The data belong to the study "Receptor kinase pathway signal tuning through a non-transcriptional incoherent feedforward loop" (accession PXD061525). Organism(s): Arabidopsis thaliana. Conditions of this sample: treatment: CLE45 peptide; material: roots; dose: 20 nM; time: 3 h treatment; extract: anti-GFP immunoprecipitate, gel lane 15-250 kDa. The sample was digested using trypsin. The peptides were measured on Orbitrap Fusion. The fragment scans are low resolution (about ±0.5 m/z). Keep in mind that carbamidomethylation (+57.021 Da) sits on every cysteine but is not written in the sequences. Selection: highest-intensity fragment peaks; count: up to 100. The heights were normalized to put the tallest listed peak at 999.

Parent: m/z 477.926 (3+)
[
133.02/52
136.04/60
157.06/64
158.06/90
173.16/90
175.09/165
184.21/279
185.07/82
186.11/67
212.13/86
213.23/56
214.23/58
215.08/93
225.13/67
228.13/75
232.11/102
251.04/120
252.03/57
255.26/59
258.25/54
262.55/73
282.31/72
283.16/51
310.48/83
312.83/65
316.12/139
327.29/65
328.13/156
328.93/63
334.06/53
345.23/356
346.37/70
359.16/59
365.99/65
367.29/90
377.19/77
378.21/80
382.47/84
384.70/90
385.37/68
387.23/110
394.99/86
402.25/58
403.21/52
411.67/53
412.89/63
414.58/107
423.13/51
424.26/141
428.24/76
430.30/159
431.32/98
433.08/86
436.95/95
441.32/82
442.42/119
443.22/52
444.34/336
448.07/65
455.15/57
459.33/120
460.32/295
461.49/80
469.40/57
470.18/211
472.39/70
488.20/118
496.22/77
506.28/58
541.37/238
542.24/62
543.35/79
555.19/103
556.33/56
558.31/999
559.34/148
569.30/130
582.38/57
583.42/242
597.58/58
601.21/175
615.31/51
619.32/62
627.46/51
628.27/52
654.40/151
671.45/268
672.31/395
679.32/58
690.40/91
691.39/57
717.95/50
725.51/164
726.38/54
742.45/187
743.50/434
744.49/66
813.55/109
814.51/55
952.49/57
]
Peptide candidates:
1) EGM[+15.9949]ATLAALNVLGR, very high
PTMs: oxidation on M3
Chemical formula: C60H106N18O20S
Explained intensity: 39%
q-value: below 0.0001
Observed mass: 1430.756 Da
Assignments: 157.06 = y(1)-H2O, 158.06 = y(1)-NH3, 173.16 = y(3)^2, 175.09 = y(1), 215.08 = y(2)-NH3, 232.11 = y(2), 316.12 = b(3)-H2O, 334.06 = b(3), 345.23 = y(3), 387.23 = b(4)-H2O, 444.34 = y(4), 488.20 = b(5)-H2O, 506.28 = b(5), 558.31 = y(5), 559.34 = y(5)+i, 601.21 = b(6)-H2O or b(12)^2, 619.32 = b(6), 654.40 = y(6)-NH3, 671.45 = y(6), 672.31 = b(7)-H2O, 690.40 = b(7), 742.45 = y(7), 813.55 = y(8), 814.51 = y(8)+i